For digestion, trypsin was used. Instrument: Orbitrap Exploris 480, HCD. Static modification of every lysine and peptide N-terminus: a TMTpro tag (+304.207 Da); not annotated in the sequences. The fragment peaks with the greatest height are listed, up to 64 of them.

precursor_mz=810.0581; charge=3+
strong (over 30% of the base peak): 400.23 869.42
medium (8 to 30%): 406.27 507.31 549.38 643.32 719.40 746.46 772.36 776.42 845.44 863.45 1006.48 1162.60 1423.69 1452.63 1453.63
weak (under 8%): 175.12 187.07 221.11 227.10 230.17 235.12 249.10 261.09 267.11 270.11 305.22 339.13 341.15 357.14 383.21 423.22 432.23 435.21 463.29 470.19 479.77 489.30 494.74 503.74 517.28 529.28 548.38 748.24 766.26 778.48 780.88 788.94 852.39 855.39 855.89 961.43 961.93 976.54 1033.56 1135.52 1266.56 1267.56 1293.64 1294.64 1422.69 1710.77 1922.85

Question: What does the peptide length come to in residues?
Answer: Number of residues: 20.

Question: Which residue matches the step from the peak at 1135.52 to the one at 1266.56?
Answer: It works out to 131.04, which fits methionine (M) (residue mass 131.04).

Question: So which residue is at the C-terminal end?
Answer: R, that is, arginine.

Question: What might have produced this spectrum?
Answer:
#1 TTPDGSIGEMEHPENEPAGR: 99%

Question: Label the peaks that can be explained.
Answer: 175.12 -> y1; 187.07 -> internal GE; 227.10 -> internal PE; 235.12 -> internal HP; 249.10 -> internal EH-H2O; 261.09 -> internal EM; 267.11 -> internal EH; 270.11 -> internal PDG; 305.22 -> intact tag; 341.15 -> internal PEN; 357.14 -> internal PDGS; 383.21 -> y4-NH3; 400.23 -> y4; 406.27 -> b1; 435.21 -> y8++; 470.19 -> internal PENE; 489.30 -> b2-H2O; 494.74 -> y9-H2O++; 503.74 -> y9++; 507.31 -> b2; 529.28 -> y5; 643.32 -> y6; 719.40 -> b4; 772.36 -> y7; 776.42 -> b5; 845.44 -> b6-H2O; 852.39 -> y8-NH3; 855.39 -> y16++; 855.89 -> y16++ iso1; 863.45 -> b6; 869.42 -> y8; 961.43 -> y18++; 976.54 -> b7; 1006.48 -> y9; 1033.56 -> b8; 1135.52 -> y10; 1162.60 -> b9; 1266.56 -> y11; 1267.56 -> y11 iso1; 1293.64 -> b10; 1294.64 -> b10 iso1; 1422.69 -> b11; 1423.69 -> b11 iso1; 1452.63 -> y13; 1453.63 -> y13 iso1

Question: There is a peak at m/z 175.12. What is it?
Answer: m/z 175.12 = y1; the last residue (R), charge 1+.